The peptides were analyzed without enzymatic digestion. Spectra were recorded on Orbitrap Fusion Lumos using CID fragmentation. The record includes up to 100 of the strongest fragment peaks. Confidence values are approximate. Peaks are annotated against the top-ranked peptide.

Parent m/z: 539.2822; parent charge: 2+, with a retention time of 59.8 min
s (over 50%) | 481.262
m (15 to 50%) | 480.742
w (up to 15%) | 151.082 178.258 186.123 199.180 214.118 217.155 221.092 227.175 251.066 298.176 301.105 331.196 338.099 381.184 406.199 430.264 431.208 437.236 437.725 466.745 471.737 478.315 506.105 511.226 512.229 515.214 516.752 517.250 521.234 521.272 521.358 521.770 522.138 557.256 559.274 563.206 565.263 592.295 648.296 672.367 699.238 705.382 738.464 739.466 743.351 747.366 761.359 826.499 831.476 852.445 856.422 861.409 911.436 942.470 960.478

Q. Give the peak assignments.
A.
217.16	y2
331.20	y3
430.26	y4
672.37	y6
406.20	b3
648.30	b5
747.37	b6
861.41	b7
960.48	b8
942.47	b8-18

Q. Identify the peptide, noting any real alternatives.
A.
#1 EIYNQVNVV	confident, 99%